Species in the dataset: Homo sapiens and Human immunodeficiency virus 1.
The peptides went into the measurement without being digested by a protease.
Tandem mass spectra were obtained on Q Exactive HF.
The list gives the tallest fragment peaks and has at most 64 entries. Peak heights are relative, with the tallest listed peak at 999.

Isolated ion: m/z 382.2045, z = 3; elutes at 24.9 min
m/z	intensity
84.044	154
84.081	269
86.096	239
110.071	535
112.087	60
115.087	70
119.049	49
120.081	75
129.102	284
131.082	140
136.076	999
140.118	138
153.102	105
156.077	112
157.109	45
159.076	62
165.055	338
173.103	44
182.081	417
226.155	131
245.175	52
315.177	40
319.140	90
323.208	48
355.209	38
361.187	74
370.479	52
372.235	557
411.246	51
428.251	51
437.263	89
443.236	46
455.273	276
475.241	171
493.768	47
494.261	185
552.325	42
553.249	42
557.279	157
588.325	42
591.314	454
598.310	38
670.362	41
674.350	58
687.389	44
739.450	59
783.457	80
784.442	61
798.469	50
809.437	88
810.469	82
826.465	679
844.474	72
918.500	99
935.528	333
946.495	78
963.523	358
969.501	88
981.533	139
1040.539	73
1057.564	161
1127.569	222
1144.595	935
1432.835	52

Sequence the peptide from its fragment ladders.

A neutral mass of 1143.592 Da follows from the precursor at m/z 382.2045 with charge 3+.

Take water plus a proton (19.018) as the start and read the y series from the C-terminus:
y1 182.081: +163.063 = Y
y2 319.140: +137.059 = H
y3 475.241: +156.101 = R
y4 588.325: +113.084 = L/I
y ion 1057.564: +469.239 = a gap, not read here
Remaining mass between the last y ion and MH+: 87.03 = S

b ladder, read from the N-terminal end, beginning with a proton (1.007):
b2 159.076: +158.069 = a gap consistent with A + S, or G + T
b3 315.177: +156.101 = R
b4 443.236: +128.059 = Q
b5 557.279: +114.043 = N
b6 670.362: +113.083 = L/I
b7 826.465: +156.103 = R
b8 963.523: +137.058 = H
MH+ less water exceeds the last b ion by 163.07, corresponding to Y

From b 159.076, y 1057.564 and the neutral mass: 71.03 = A

The peptide that matches is SARQNIRHY, with a calculated mass of 1143.590 Da. Telling L from I takes more than these masses.

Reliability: high, 99%
Interpreted peaks:
ion	m/z
immonium Q-NH3	84.044
immonium L/I	86.096
immonium H	110.071
immonium R-NH3	112.087
a2	131.082
immonium Y	136.076
b2	159.076
y1	182.081
b3	315.177
y2	319.140
b4	443.236
y3	475.241
y7++	493.768
b5	557.279
y4	588.325
b6	670.362
a7	798.469
b7-NH3	809.437
b7	826.465
a8	935.528
b8-NH3	946.495
b8	963.523
y7-NH3	969.501
y8-NH3	1040.539
y8	1057.564
p	1144.595